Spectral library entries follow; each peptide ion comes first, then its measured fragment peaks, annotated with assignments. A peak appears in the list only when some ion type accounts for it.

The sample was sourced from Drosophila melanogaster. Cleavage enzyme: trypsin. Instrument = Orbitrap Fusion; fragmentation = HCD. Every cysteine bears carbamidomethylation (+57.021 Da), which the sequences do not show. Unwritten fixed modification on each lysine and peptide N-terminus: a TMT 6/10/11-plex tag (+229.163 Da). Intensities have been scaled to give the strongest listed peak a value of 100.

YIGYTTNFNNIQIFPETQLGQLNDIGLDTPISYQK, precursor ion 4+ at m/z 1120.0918
MZ:120.081, I:66, annotation:imm. F
MZ:136.075, I:26, annotation:imm. Y
MZ:186.087, I:18, annotation:internal-GQ
MZ:199.107, I:19, annotation:internal-TP
MZ:214.155, I:15, annotation:internal-IQ-CO
MZ:227.102, I:30, annotation:internal-PE
MZ:229.093, I:15, annotation:internal-NN
MZ:230.113, I:12, annotation:internal-TQ
MZ:230.169, I:67, annotation:cleaved tag
MZ:242.149, I:27, annotation:internal-IQ
MZ:262.118, I:14, annotation:internal-NF
MZ:299.171, I:13, annotation:internal-QLG
MZ:310.139, I:16, annotation:internal-PET-H2O
MZ:328.150, I:22, annotation:internal-PET
MZ:343.160, I:17, annotation:internal-LND
MZ:376.275, I:64, annotation:y(1)
MZ:393.233, I:20, annotation:b(1)
MZ:456.208, I:28, annotation:internal-PETQ
MZ:482.787, I:12, annotation:y(6) 2+
MZ:504.333, I:54, annotation:y(2)
MZ:506.318, I:29, annotation:b(2)
MZ:563.339, I:29, annotation:b(3)
MZ:569.292, I:17, annotation:internal-PETQL
MZ:667.397, I:41, annotation:y(3)
MZ:698.405, I:17, annotation:a(4)
MZ:726.402, I:64, annotation:b(4)
MZ:754.428, I:90, annotation:y(4)
MZ:809.441, I:12, annotation:b(5)-H2O
MZ:827.449, I:56, annotation:b(5)
MZ:867.515, I:11, annotation:y(5)
MZ:910.491, I:18, annotation:b(6)-H2O
MZ:928.496, I:39, annotation:b(6)
MZ:964.565, I:100, annotation:y(6)
MZ:1042.539, I:55, annotation:b(7)
MZ:1065.613, I:36, annotation:y(7)
MZ:1180.637, I:34, annotation:y(8)
MZ:1189.608, I:28, annotation:b(8)
MZ:1303.648, I:20, annotation:b(9)
MZ:1350.744, I:37, annotation:y(10)
MZ:1417.691, I:28, annotation:b(10)
MZ:1418.694, I:37, annotation:b(10) isotope
MZ:1692.893, I:14, annotation:y(13)
Assignment confidence: 0.99

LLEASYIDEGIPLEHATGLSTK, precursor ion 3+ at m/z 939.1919
MZ:110.071, I:85, annotation:imm. H
MZ:136.075, I:50, annotation:imm. Y
MZ:181.108, I:13, annotation:internal-HA-CO
MZ:183.149, I:44, annotation:internal-IP-CO
MZ:209.103, I:24, annotation:internal-HA
MZ:211.144, I:38, annotation:internal-IP
MZ:229.118, I:10, annotation:internal-ID
MZ:230.170, I:77, annotation:cleaved tag
MZ:245.076, I:13, annotation:internal-DE
MZ:267.108, I:26, annotation:internal-EH
MZ:302.098, I:15, annotation:internal-DEG
MZ:315.259, I:15, annotation:a(1)
MZ:338.145, I:11, annotation:internal-EHA
MZ:340.186, I:34, annotation:internal-PLE
MZ:343.254, I:35, annotation:b(1)
MZ:376.275, I:35, annotation:y(1)
MZ:456.337, I:39, annotation:b(2)
MZ:477.245, I:20, annotation:internal-PLEH
MZ:477.323, I:26, annotation:y(2)
MZ:513.300, I:8, annotation:y(8)-H2O 2+
MZ:522.305, I:16, annotation:y(8) 2+
MZ:548.282, I:14, annotation:internal-PLEHA
MZ:564.355, I:50, annotation:y(3)
MZ:585.380, I:42, annotation:b(3)
MZ:656.418, I:35, annotation:b(4)
MZ:677.439, I:17, annotation:y(4)
MZ:682.890, I:9, annotation:y(11)-H2O 2+
MZ:691.895, I:18, annotation:y(11) 2+
MZ:692.397, I:19, annotation:y(11) 2+ isotope
MZ:725.438, I:25, annotation:b(5)-H2O
MZ:734.459, I:60, annotation:y(5)
MZ:743.449, I:63, annotation:b(5)
MZ:817.497, I:9, annotation:y(6)-H2O
MZ:835.508, I:100, annotation:y(6)
MZ:888.502, I:25, annotation:b(6)-H2O
MZ:890.475, I:9, annotation:y(15)-NH3 2+
MZ:906.538, I:64, annotation:y(7)
MZ:1019.597, I:37, annotation:b(7)
MZ:1043.602, I:38, annotation:y(8)
MZ:1134.623, I:56, annotation:b(8)
MZ:1172.648, I:13, annotation:y(9)
MZ:1263.664, I:27, annotation:b(9)
MZ:1285.726, I:7, annotation:y(10)
MZ:1320.686, I:84, annotation:b(10)
MZ:1382.781, I:28, annotation:y(11)
MZ:1383.784, I:32, annotation:y(11) isotope
MZ:1405.779, I:14, annotation:a(11)
MZ:1406.781, I:15, annotation:a(11) isotope
MZ:1433.773, I:27, annotation:b(11)
MZ:1434.775, I:33, annotation:b(11) isotope
Assignment confidence: 0.99

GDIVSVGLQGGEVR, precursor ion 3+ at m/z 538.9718
MZ:115.050, I:4, annotation:internal-GG
MZ:143.118, I:21, annotation:internal-GL-CO
MZ:158.092, I:11, annotation:y(1)-NH3
MZ:159.113, I:17, annotation:internal-VS-CO
MZ:169.097, I:4, annotation:internal-VS-H2O
MZ:171.113, I:8, annotation:internal-GL
MZ:175.119, I:44, annotation:y(1)
MZ:186.087, I:6, annotation:internal-QG
MZ:187.071, I:10, annotation:internal-GE
MZ:187.107, I:10, annotation:internal-VS
MZ:230.170, I:9, annotation:cleaved tag
MZ:242.150, I:3, annotation:internal-LQ
MZ:244.092, I:14, annotation:internal-GGE
MZ:244.129, I:9, annotation:internal-SVG
MZ:257.161, I:12, annotation:y(2)-NH3
MZ:274.187, I:45, annotation:y(2)
MZ:286.139, I:4, annotation:internal-GEV
MZ:287.192, I:5, annotation:b(1)
MZ:314.163, I:17, annotation:y(6)-H2O 2+
MZ:372.151, I:5, annotation:internal-QGGE
MZ:385.219, I:4, annotation:y(3)-H2O
MZ:402.218, I:84, annotation:b(2)
MZ:403.227, I:4, annotation:y(3)
MZ:460.250, I:9, annotation:y(4)
MZ:487.307, I:17, annotation:a(3)
MZ:500.245, I:7, annotation:y(5)-NH3
MZ:515.303, I:100, annotation:b(3)
MZ:517.272, I:79, annotation:y(5)
MZ:586.376, I:14, annotation:a(4)
MZ:614.371, I:66, annotation:b(4)
MZ:627.321, I:10, annotation:y(6)-H2O
MZ:628.304, I:26, annotation:y(6)-NH3
MZ:645.331, I:53, annotation:y(6)
MZ:673.411, I:11, annotation:a(5)
MZ:683.392, I:81, annotation:b(5)-H2O
MZ:701.402, I:68, annotation:b(5)
MZ:758.415, I:20, annotation:y(7)
MZ:772.477, I:5, annotation:a(6)
MZ:782.458, I:5, annotation:b(6)-H2O
MZ:798.411, I:8, annotation:y(8)-NH3
MZ:800.471, I:10, annotation:b(6)
MZ:815.437, I:55, annotation:y(8)
MZ:839.481, I:3, annotation:b(7)-H2O
MZ:857.492, I:52, annotation:b(7)
MZ:914.504, I:6, annotation:y(9)
MZ:1001.539, I:11, annotation:y(10)
Assignment confidence: 0.99

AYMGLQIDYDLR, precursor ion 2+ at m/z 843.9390
MZ:112.087, I:4, annotation:imm. R-NH3
MZ:136.075, I:20, annotation:imm. Y
MZ:158.092, I:12, annotation:y(1)-NH3
MZ:175.119, I:46, annotation:y(1)
MZ:201.123, I:5, annotation:internal-ID-CO
MZ:229.118, I:4, annotation:internal-ID
MZ:230.170, I:53, annotation:cleaved tag
MZ:271.176, I:8, annotation:y(2)-NH3
MZ:273.212, I:15, annotation:a(1)
MZ:279.097, I:4, annotation:internal-DY
MZ:288.202, I:100, annotation:y(2)
MZ:299.171, I:4, annotation:internal-GLQ
MZ:301.207, I:25, annotation:b(1)
MZ:302.151, I:4, annotation:internal-MGL
MZ:352.133, I:3, annotation:internal-YMG
MZ:436.276, I:5, annotation:a(2)
MZ:464.270, I:20, annotation:b(2)
MZ:566.293, I:15, annotation:y(4)
MZ:595.310, I:10, annotation:b(3)
MZ:652.332, I:19, annotation:b(4)
MZ:737.421, I:5, annotation:a(5)
MZ:765.414, I:13, annotation:b(5)
MZ:893.472, I:11, annotation:b(6)
MZ:1092.569, I:5, annotation:y(9)
MZ:1121.586, I:4, annotation:b(8)
Assignment confidence: 0.99